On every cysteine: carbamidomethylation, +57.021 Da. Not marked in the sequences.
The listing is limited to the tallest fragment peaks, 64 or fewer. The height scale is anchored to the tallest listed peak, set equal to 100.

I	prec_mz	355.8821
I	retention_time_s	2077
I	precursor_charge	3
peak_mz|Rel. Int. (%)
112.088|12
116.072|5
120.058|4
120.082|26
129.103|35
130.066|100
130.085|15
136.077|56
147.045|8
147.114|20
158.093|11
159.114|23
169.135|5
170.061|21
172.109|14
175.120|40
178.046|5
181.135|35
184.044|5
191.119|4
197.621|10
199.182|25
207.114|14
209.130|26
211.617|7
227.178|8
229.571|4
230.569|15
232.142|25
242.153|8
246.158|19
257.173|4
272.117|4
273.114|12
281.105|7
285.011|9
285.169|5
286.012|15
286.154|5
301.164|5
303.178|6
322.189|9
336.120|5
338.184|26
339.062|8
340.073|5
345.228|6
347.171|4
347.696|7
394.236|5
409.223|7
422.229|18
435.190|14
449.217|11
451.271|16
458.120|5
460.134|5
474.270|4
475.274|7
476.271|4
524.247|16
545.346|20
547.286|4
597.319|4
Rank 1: RGAHVSIIGR [0.99]
Modified residues: none
Chemical formula: C45H80N18O12
Theoretical neutral mass: 1064.6203 Da
Precursor error: +3.9 ppm
Share of listed intensity explained: 17%
Backbone bonds with an ion: 6 of 9
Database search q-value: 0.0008
Protein: 3-dehydrosphinganine reductase (101742996, A0A8R2AUP7)
Protein's organism: Bombyx mori
Order not shown by the fragments: R1-A3, S6-I7
Peak labels: 175.120 y1 | 232.142 y2 | 345.228 y3 | 545.346 y5 | 285.169 b3 | 422.229 b4 | 211.617 b4++ | 158.093 y1-NH3 | 257.173 a3 | 394.236 a4 | 112.088 immonium R-NH3

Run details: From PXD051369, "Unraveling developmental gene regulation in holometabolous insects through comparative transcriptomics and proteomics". Sample from Bombyx mori. Sample details: material: whole animal; time: egg, freshly laid (white); stage: egg. Digestion of the proteins employed trypsin. Spectra from Orbitrap Exploris 480, fragmentation method HCD.